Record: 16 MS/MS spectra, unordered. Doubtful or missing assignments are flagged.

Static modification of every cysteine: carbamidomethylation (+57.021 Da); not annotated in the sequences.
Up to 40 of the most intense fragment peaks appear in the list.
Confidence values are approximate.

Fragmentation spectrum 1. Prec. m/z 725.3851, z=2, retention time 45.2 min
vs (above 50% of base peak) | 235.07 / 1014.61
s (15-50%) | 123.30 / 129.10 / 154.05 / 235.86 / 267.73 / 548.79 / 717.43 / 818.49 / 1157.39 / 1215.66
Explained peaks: 129.10 y1-H2O+ | 235.07 b2+ | 818.49 y8+ | 1014.61 y10+
ID: SM[+15.9949]SNPVTTLVSVAK
Estimated probability: 60%
Lower-ranked matches: another sequence or form (confidence 40%)
Measured neutral mass: 1448.756 Da

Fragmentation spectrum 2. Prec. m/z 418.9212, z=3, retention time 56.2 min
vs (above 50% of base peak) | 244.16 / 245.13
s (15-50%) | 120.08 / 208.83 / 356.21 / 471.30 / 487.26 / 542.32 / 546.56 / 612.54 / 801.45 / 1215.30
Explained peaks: 244.16 y2+ | 245.13 b2+ | 471.30 b4+ | 487.26 internal MLLE | 542.32 y5+
ID: LMLLEIAQVPK
Estimated probability: 90%
Lower-ranked matches: none
Elemental formula: C58H103N13O15S
Mass error: +0.0 ppm
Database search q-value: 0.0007
Protein: UTP--glucose-1-phosphate uridylyltransferase (rml-1, Q9XUS5)
Measured neutral mass: 1253.742 Da

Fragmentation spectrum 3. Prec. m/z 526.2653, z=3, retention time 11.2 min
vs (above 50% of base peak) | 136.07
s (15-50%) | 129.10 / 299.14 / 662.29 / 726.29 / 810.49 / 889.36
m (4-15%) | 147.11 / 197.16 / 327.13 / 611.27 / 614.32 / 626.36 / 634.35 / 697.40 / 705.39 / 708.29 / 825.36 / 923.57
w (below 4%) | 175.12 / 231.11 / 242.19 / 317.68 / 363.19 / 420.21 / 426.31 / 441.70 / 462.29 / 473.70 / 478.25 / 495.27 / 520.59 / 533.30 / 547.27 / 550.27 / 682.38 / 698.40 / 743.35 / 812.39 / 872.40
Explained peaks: 129.10 y1-H2O+ | 147.11 y1+ | 317.68 y5++ | 520.59 parent-NH3+++ | 533.30 y4+ | 634.35 y5+ | 705.39 y6+ | 743.35 b7+ | 872.40 b8+
ID: KAEGLDEEATETRK
Estimated probability: 90%
Lower-ranked matches: none
Elemental formula: C64H109N19O27
Mass error: +0.0 ppm
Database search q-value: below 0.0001
Protein: Cell division cycle 5-like protein (cdc-5l, G5EFC4)
Measured neutral mass: 1575.774 Da

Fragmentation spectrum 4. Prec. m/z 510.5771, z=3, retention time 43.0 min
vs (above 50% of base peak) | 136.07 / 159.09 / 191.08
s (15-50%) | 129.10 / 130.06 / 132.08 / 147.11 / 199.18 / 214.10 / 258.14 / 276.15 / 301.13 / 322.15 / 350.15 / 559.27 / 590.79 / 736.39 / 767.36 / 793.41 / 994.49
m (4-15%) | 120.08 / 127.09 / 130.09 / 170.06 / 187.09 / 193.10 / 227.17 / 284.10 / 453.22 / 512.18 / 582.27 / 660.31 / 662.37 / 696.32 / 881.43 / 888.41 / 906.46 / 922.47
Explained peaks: 129.10 y1-H2O+ | 130.09 y1-NH3+ | 136.07 imm. Y | 147.11 y1+ | 159.09 imm. W | 258.14 y2-H2O+ | 276.15 y2+ | 301.13 internal WN | 322.15 a2+ | 350.15 b2+ | 559.27 y5+ | 582.27 y10-NH3++ | 590.79 y10++ | 696.32 y6+ | 767.36 y7+ | 994.49 y9+
ID: YWWNLAHPADEK
Estimated probability: 99%
Lower-ranked matches: none
Elemental formula: C73H96N18O19
Mass error: -0.3 ppm
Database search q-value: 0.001
Protein: Aryl hydrocarbon receptor nuclear translocator homolog (aha-1, O02219)
Measured neutral mass: 1528.709 Da

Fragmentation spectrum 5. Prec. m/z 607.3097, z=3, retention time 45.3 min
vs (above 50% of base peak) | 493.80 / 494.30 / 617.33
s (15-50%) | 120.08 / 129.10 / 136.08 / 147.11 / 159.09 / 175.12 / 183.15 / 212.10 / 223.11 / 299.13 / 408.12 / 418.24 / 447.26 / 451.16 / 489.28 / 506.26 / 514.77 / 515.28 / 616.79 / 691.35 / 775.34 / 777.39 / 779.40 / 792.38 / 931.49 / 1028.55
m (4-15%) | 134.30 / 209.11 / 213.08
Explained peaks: 120.08 imm. F | 175.12 y1+ | 299.13 internal PNS | 418.24 y4+ | 489.28 y5+ | 506.26 y10-NH3++ | 514.77 y10++ | 515.28 y10++ isotope | 617.33 y6+ | 775.34 b7-NH3+ | 792.38 b7+ | 931.49 y9+ | 1028.55 y10+
ID: FCGNLSLPNSIQAAATR
Estimated probability: 90%
Lower-ranked matches: none
Elemental formula: C77H126N24O25S
Mass error: +1.4 ppm
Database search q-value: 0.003
Protein: Transcription initiation factor IIB (ttb-1, O16991)
Measured neutral mass: 1818.907 Da

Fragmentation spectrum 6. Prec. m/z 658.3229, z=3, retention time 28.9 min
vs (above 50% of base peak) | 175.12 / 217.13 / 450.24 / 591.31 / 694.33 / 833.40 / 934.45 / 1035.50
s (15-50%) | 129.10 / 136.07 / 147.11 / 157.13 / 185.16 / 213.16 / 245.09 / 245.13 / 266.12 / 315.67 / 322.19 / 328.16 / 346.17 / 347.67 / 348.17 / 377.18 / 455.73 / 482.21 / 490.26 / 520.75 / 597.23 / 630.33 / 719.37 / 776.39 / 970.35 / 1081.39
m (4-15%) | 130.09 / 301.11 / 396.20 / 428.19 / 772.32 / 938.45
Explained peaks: 157.13 a2+ | 175.12 y1+ | 217.13 internal PF-CO | 245.09 internal PM[+15.9949] | 245.13 internal PF | 266.12 internal HQ | 322.19 b3+ | 328.16 internal PFT-H2O | 346.17 internal PFT | 347.67 b6++ | 377.18 y3+ | 396.20 b7++ | 450.24 b4+ | 490.26 y4+ | 591.31 y5+ | 630.33 b6-CH4SO+ | 694.33 b6+ | 719.37 y6+ | 776.39 y7+ | 833.40 y8+ | 934.45 y9+ | 938.45 b8+ | 1035.50 y10+
ID: ALHQPM[+15.9949]PFTTGGQTISDR
Estimated probability: 99%
Lower-ranked matches: none
Elemental formula: C84H133N25O28S
Mass error: -0.2 ppm
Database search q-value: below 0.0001
Protein: Phosphatidylinositol-binding clathrin assembly protein unc-11 (unc-11, Q9XZI6)
Measured neutral mass: 1971.947 Da

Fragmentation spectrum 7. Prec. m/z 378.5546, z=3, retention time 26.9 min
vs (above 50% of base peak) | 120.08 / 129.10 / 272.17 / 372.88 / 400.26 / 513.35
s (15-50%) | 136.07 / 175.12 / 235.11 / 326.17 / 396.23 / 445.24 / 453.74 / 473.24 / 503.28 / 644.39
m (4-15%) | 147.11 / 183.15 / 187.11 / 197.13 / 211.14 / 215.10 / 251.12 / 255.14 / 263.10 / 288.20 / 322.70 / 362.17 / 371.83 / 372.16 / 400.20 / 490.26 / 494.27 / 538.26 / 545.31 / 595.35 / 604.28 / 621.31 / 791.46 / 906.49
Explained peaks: 120.08 imm. F | 175.12 y1+ | 187.11 internal VD-CO | 211.14 b2-NH3+ | 215.10 internal VD | 235.11 internal DF-CO | 255.14 y2-NH3+ | 263.10 internal DF | 272.17 y2+ | 322.70 y5++ | 326.17 b3-NH3+ | 362.17 internal VDF | 372.88 parent-NH3+++ | 396.23 y6++ | 400.26 y3+ | 453.74 y7++ | 473.24 b4-NH3+ | 490.26 b4+ | 494.27 y8-H2O++ | 503.28 y8++ | 513.35 y4+ | 604.28 b5-NH3+ | 621.31 b5+ | 644.39 y5+ | 791.46 y6+ | 906.49 y7+
ID: KVDFMLKPR
Estimated probability: 99%
Lower-ranked matches: none
Elemental formula: C52H88N14O12S
Mass error: -0.6 ppm
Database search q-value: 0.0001
Protein: RNA polymerase II-associated factor 1 homolog (pafo-1, P90783)
Measured neutral mass: 1132.642 Da

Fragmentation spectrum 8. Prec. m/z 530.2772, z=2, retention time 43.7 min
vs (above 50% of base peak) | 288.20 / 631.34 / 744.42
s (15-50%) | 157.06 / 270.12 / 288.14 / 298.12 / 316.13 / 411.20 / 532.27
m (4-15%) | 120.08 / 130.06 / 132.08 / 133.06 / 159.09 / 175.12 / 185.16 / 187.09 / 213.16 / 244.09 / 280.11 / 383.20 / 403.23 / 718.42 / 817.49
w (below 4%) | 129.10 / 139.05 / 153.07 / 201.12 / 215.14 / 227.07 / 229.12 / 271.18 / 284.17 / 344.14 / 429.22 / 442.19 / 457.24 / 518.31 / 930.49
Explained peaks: 159.09 imm. W | 175.12 y1+ | 185.16 internal IV-CO | 201.12 internal VE-CO | 213.16 internal IV | 229.12 internal VE | 288.14 a2+ | 288.20 y2+ | 298.12 b2-H2O+ | 316.13 b2+ | 344.14 internal VED | 403.23 y3+ | 411.20 b3-H2O+ | 457.24 y7-NH3++ | 532.27 y4+ | 631.34 y5+ | 744.42 y6+ | 930.49 y7+
ID: EWIVEDIR
Estimated probability: 99%
Lower-ranked matches: none
Elemental formula: C48H74N12O15
Mass error: +0.2 ppm
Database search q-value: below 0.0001
Protein: Protein sepa-1 (sepa-1, G5EC37)
Measured neutral mass: 1058.540 Da

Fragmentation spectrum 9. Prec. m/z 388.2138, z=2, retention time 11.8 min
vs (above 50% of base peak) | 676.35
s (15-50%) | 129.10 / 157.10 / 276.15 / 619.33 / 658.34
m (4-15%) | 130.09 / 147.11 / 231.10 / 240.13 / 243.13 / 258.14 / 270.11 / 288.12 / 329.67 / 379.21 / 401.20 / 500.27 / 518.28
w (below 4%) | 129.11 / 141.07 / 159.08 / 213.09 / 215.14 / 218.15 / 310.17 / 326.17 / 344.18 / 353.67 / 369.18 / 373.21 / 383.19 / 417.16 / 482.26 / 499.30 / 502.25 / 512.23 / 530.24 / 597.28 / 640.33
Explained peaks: 129.10 a2+ | 130.09 y1-NH3+ | 141.07 internal GT-H2O | 147.11 y1+ | 157.10 b2+ | 159.08 internal GT | 213.09 internal TE-H2O | 215.14 internal EI-CO | 231.10 internal TE | 240.13 b3-H2O+ | 243.13 internal EI | 258.14 b3+ | 270.11 internal GTE-H2O | 276.15 y2+ | 288.12 internal GTE | 310.17 y5++ | 326.17 internal TEI-H2O | 329.67 y6-H2O++ | 344.18 internal TEI | 379.21 parent-H2O++ | 401.20 internal GTEI | 482.26 b5-H2O+ | 500.27 b5+ | 518.28 y4+ | 619.33 y5+ | 658.34 y6-H2O+ | 676.35 y6+
ID: VGTEIEK
Estimated probability: 98%
Lower-ranked matches: none
Elemental formula: C33H58N8O13
Mass error: +0.9 ppm
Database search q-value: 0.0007
Protein: Ku domain-containing protein (cku-70, Q9U2D2)
Measured neutral mass: 774.413 Da

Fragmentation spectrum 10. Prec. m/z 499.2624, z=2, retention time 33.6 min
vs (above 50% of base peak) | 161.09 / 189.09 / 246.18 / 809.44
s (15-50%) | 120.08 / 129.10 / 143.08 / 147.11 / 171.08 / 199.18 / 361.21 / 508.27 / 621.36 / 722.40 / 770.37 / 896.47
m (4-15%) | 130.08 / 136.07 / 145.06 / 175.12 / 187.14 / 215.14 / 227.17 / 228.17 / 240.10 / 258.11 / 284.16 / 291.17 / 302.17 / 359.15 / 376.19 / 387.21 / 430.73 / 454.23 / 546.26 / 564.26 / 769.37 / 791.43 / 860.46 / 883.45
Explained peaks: 120.08 imm. F | 129.10 y1-H2O+ | 130.08 y1-NH3+ | 147.11 y1+ | 161.09 a2+ | 171.08 b2-H2O+ | 187.14 internal TL-CO | 189.09 b2+ | 215.14 internal TL | 228.17 y2-H2O+ | 246.18 y2+ | 258.11 b3-H2O+ | 284.16 internal STL-H2O | 302.17 internal STL | 359.15 b4-H2O+ | 361.21 y3+ | 376.19 internal LFD | 508.27 y4+ | 621.36 y5+ | 722.40 y6+ | 791.43 y7-H2O+ | 809.44 y7+ | 896.47 y8+
ID: TSSTLFDVK
Estimated probability: 99%
Lower-ranked matches: none
Elemental formula: C44H72N10O16
Mass error: -2.5 ppm
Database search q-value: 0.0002
Protein: UDP-N-acetylglucosamine--peptide N-acetylglucosaminyltransferase (ogt-1, O18158)
Measured neutral mass: 996.510 Da

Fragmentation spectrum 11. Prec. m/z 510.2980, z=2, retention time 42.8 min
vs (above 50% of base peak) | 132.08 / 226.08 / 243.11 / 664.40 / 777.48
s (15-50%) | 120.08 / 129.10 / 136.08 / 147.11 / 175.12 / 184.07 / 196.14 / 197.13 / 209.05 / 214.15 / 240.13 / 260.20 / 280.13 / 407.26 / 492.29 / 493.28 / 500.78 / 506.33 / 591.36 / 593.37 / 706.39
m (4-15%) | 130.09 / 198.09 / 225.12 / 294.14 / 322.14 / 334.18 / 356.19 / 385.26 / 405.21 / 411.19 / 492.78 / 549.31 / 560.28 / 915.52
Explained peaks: 120.08 imm. F | 129.10 y1-H2O+ | 130.09 y1-NH3+ | 147.11 y1+ | 226.08 b2-NH3+ | 243.11 b2+ | 260.20 y2+ | 334.18 internal SVF | 356.19 b3+ | 405.21 internal ASVF | 407.26 y3+ | 506.33 y4+ | 593.37 y5+ | 664.40 y6+ | 777.48 y7+
ID: NQLASVFLK
Estimated probability: 99%
Lower-ranked matches: none
Elemental formula: C47H78N12O13
Mass error: +0.3 ppm
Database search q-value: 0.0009
Protein: Kinesin light chain (klc-1, H9G2T2)
Measured neutral mass: 1018.581 Da

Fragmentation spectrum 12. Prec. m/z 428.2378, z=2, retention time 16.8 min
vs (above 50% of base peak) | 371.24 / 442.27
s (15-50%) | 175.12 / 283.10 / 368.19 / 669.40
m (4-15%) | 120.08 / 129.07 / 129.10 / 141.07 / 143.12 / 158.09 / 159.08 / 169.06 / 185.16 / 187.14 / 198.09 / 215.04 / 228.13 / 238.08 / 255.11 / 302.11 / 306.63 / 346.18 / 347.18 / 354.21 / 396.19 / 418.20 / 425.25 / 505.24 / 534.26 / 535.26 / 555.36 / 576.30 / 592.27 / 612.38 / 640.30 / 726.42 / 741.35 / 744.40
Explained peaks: 158.09 y1-NH3+ | 159.08 a2+ | 169.06 b2-H2O+ | 175.12 y1+ | 228.13 internal GGI | 283.10 b4-H2O+ | 354.21 y3-NH3+ | 371.24 y3+ | 396.19 b5-H2O+ | 425.25 y4-NH3+ | 442.27 y4+ | 555.36 y5+ | 612.38 y6+ | 669.40 y7+ | 726.42 y8+
ID: EGGGIAPVR
Estimated probability: 99%
Lower-ranked matches: none
Elemental formula: C36H62N12O12
Mass error: +0.0 ppm
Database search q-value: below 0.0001
Protein: SWI/SNF chromatin remodeling complex subunit swsn-7 (swsn-7, Q09441)
Measured neutral mass: 854.461 Da

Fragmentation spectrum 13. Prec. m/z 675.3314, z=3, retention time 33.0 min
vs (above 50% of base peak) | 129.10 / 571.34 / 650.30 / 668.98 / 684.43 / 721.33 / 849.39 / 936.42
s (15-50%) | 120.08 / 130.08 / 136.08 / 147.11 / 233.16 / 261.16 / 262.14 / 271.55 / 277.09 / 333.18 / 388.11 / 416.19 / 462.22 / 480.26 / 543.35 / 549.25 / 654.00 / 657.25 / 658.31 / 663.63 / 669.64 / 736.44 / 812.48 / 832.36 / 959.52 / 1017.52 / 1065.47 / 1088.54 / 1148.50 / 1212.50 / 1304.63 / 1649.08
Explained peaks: 129.10 y1-H2O+ | 130.08 y1-NH3+ | 147.11 y1+ | 262.14 y2+ | 277.09 internal M[+15.9949]E | 333.18 y3+ | 416.19 y8-H2O++ | 462.22 y4+ | 480.26 b8++ | 543.35 a5+ | 549.25 y5+ | 571.34 b5+ | 650.30 y6+ | 654.00 parent-CH4SO+++ | 684.43 b6+ | 721.33 y7+ | 812.48 b7+ | 832.36 y8-NH3+ | 849.39 y8+ | 936.42 y9+ | 959.52 b8+ | 1065.47 y10+ | 1088.54 b9+ | 1148.50 y11-CH4SO+ | 1212.50 y11+
ID: KLESLLQM[+15.9949]ESQATSEADK
Estimated probability: 99%
Lower-ranked matches: none
Elemental formula: C83H142N22O34S
Mass error: -2.8 ppm
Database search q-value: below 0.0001
Protein: Importin N-terminal domain-containing protein (imb-1, Q9BIB8)
Measured neutral mass: 2022.972 Da

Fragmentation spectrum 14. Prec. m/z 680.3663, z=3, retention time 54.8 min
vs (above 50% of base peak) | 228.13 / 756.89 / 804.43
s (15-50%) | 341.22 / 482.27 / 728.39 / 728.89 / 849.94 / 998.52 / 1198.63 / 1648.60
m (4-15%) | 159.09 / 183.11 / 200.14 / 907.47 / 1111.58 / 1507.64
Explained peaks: 159.09 imm. W | 200.14 a2+ | 228.13 b2+ | 341.22 b3+ | 728.39 y15++ | 728.89 y15++ isotope | 756.89 y16++ | 804.43 y8+ | 849.94 y17++ | 998.52 y10+ | 1111.58 y11+ | 1198.63 y12+
ID: LNLWGGSLSIGHPFGATGVR
Estimated probability: 90%
Lower-ranked matches: none
Elemental formula: C93H143N27O25
Mass error: +1.1 ppm
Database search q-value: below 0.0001
Protein: Probable 3-ketoacyl-CoA thiolase (hadb-1, P34255)
Measured neutral mass: 2038.077 Da

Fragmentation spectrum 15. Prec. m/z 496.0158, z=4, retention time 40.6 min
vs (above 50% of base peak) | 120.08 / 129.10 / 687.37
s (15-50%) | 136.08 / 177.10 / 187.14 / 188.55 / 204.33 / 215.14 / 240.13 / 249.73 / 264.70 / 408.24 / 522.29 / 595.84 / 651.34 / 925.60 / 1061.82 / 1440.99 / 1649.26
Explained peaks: 120.08 imm. F | 187.14 a2+ | 215.14 b2+ | 408.24 y7++ | 522.29 y9++ | 595.84 y10++ | 687.37 y6+
ID: LTGFSSPTFVEKPQISSR
Estimated probability: 90%
Lower-ranked matches: none
Elemental formula: C89H141N23O28
Mass error: +1.2 ppm
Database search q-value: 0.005
Protein: Disorganized muscle protein 1 (dim-1, Q18066)
Measured neutral mass: 1980.034 Da

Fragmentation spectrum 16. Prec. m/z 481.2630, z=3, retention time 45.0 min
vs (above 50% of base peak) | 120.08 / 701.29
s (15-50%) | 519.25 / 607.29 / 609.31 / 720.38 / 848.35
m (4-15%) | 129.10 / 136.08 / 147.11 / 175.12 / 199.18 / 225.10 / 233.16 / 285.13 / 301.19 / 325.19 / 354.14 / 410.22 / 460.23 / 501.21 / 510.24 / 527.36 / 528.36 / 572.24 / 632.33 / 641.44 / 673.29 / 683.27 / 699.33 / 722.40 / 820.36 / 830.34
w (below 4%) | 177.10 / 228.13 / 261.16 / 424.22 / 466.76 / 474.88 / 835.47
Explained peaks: 120.08 imm. F | 175.12 y1+ | 228.13 internal QV | 233.16 internal IF-CO | 261.16 internal IF | 285.13 b2+ | 325.19 internal PQV | 460.23 y4+ | 466.76 y8++ | 510.24 b4+ | 607.29 y5+ | 609.31 b5+ | 720.38 y6+ | 722.40 b6+ | 835.47 b7+
ID: HFPQVIIFGNNR
Estimated probability: 99%
Lower-ranked matches: none
Elemental formula: C67H100N20O16
Mass error: +3.2 ppm
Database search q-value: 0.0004
Protein: Laminin subunit alpha lam-3 (lam-3, G5ECE3)
Measured neutral mass: 1440.767 Da

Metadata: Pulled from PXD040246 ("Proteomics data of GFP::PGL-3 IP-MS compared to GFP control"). The origin of the sample is Caenorhabditis elegans. Recorded for this sample: material: embryos; treatment: heat stress (26 °C); extract: GFP-Trap immunoprecipitation. The protein sample was treated with trypsin for digestion. Fragmentation by HCD; spectra measured on Orbitrap Exploris 480.